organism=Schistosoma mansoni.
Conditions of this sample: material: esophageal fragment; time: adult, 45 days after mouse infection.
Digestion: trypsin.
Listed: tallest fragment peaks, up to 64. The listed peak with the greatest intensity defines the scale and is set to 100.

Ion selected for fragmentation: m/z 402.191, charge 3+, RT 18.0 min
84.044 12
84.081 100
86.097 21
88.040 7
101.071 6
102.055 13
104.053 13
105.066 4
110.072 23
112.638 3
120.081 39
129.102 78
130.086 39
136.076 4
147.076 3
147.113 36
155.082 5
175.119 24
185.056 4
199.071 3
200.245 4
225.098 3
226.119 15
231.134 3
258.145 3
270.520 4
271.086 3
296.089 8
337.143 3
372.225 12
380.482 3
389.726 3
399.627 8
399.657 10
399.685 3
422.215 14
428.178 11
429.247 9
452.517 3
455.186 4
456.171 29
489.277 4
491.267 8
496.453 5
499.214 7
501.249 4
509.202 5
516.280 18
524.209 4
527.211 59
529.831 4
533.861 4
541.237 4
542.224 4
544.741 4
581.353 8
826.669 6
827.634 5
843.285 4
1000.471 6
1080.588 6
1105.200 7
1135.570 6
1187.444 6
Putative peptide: TSHESFSGPQK - confident, 99%
Modified residues: none | Calculated mass: 1203.5520 Da | Cleavages seen: 6 of 10 | Protein's organism: Schistosoma mansoni | Observed mass: 1203.551 Da | Stretches of unproven order: T1-E4, P9-Q10
Peaks accounted for:
147.113 → y1
372.225 → y3
429.247 → y4
516.280 → y5
455.186 → b4
542.224 → b5
129.102 → y1-18
130.086 → y1-17
258.145 → y2-17
524.209 → b5-18
84.044 → imm. E-18
84.081 → imm. K-17
101.071 → imm. Q
102.055 → imm. E
110.072 → imm. H
120.081 → imm. F